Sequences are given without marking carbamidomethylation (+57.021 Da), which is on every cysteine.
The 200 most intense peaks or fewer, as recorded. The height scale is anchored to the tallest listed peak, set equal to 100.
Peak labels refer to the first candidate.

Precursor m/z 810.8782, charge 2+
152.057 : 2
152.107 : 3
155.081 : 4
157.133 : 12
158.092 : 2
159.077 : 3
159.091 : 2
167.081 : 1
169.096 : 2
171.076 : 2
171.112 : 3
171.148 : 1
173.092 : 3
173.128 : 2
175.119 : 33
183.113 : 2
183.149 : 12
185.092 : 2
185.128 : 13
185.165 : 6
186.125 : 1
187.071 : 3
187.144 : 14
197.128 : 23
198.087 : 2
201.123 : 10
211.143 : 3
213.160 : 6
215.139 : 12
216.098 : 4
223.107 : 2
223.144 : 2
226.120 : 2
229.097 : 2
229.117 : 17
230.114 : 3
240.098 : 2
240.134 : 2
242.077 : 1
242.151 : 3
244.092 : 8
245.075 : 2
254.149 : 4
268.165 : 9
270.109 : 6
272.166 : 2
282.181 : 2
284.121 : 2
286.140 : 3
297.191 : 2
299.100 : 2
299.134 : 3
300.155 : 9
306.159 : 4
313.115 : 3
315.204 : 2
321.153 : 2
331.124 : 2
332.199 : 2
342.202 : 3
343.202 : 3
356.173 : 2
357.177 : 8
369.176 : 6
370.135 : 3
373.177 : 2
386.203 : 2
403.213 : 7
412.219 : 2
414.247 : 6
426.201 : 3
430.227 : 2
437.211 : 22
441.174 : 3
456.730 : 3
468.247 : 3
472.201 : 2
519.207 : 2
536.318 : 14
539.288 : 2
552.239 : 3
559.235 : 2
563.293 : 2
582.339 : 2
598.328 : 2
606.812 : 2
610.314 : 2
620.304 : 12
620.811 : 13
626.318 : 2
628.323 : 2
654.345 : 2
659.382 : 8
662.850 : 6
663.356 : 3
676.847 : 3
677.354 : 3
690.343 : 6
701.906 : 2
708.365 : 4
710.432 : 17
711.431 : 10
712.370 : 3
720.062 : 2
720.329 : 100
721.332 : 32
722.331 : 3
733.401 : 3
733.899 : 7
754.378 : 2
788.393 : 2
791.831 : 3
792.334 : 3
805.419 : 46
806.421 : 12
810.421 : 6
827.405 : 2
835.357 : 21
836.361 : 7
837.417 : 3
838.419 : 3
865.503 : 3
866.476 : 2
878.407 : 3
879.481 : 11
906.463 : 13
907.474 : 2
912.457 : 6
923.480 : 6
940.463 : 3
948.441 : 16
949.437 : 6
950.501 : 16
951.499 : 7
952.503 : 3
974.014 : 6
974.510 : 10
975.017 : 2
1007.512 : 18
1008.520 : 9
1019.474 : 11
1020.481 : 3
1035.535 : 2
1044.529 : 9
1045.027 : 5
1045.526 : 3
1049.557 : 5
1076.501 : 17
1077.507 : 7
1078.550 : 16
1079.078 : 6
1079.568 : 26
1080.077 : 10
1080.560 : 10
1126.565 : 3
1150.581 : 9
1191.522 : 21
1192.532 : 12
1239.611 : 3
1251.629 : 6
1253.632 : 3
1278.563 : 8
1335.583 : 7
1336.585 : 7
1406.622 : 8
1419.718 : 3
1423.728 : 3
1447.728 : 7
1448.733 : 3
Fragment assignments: y1-NH3+ = 158.092 | y1+ = 175.119 | a2+ = 187.144 | b2-H2O+ = 197.128 | internal AGS-H2O = 198.087 | b2+ = 215.139 | internal AGS = 216.098 | internal TAG = 230.114 | internal GAL = 242.151 | internal N(deam)GA = 244.092 | b3-H2O+ = 268.165 | internal DPA = 284.121 | internal ALD = 300.155 | internal AGSN(deam) = 331.124 | internal N(deam)GAL = 357.177 | b5-H2O+ = 412.219 | b5+ = 430.227 | y3+ = 437.211 | y4+ = 552.239 | y6+ = 720.329 | y6+ isotope = 721.332 | y6+ 2nd isotope = 722.331 | y7+ = 835.357 | y7+ isotope = 836.361 | y8+ = 948.441 | y8+ isotope = 949.437 | y9+ = 1019.474 | y9+ isotope = 1020.481 | y10+ = 1076.501 | y10+ isotope = 1077.507 | y11+ = 1191.522 | y11+ isotope = 1192.532 | y12+ = 1278.563 | y13+ = 1335.583 | y13+ isotope = 1336.585 | y14+ = 1406.622
Rank 1: LTAGSN(deam)GALDPADFDR
Estimated probability: 99%
Other contenders: none close
Modifications: deamidation on N6
Elemental formula: C68H105N19O27
Calculated monoisotopic mass: 1619.7427 Da
Matched intensity: 40%
Bonds covered: 12 of 15
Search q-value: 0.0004
From protein: Thiamine pyrimidine synthase (SPO1788, Q5LSI0)
Location: 317-332
Neutral mass: 1619.742 Da
Residues the ladder does not order: L1-T2, P11-A12, F14-D15

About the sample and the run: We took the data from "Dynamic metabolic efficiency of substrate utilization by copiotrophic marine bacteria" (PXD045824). Species in the dataset: Alteromonas macleodii and Ruegeria pomeroyi DSS-3. Digestion protease: trypsin. The spectra were recorded on Orbitrap Fusion.